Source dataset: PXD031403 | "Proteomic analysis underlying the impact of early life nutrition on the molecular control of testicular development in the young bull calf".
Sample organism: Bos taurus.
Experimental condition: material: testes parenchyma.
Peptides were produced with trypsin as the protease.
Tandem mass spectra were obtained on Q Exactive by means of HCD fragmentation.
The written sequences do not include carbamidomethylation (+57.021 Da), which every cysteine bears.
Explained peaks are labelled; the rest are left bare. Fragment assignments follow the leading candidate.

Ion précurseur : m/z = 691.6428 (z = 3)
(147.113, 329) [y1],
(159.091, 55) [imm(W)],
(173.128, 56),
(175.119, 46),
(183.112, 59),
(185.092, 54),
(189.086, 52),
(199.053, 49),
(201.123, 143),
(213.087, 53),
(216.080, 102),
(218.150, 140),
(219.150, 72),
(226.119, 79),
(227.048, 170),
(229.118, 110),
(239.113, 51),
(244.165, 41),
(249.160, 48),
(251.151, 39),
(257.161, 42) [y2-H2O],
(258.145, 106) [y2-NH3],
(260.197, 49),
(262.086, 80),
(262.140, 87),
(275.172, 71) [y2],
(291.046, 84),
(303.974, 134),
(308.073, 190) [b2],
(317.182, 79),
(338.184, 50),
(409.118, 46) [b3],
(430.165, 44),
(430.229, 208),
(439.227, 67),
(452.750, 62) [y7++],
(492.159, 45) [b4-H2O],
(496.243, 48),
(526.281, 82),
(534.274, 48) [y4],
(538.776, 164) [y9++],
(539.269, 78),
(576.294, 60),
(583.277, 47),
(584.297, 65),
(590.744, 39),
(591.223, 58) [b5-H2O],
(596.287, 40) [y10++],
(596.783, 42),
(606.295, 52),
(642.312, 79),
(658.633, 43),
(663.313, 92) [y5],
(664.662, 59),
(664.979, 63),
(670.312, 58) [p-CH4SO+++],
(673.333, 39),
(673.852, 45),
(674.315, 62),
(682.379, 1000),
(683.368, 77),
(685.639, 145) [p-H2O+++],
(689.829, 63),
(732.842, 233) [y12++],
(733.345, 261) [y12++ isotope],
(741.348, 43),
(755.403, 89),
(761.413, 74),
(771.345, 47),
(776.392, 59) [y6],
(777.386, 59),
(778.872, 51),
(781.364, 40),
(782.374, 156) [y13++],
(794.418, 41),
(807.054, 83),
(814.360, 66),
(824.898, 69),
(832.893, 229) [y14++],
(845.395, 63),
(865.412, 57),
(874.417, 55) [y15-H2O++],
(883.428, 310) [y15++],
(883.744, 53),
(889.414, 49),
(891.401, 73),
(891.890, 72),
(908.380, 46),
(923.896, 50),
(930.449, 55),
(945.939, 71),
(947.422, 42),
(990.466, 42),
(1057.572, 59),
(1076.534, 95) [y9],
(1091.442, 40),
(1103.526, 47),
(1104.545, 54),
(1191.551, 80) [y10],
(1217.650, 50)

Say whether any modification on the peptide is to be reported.
Yes. What should be reported: oxidation on M2.

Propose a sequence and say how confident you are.
CM[Oxidation]TTVSWDGDKLECVQK
Est. probability: 99%

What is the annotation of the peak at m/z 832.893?
At m/z 832.893: y14++, corresponding to the last 14 residues (TVSWDGDKLECVQK), charge 2+.

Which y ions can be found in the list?
y1, y2, y4, y5, y6, y7, y9, y10, y12, y13, y14 and y15.

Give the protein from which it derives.
Retinol-binding protein 1 (RBP1, P02694), residues 83 to 99 (shared; other genes: 1).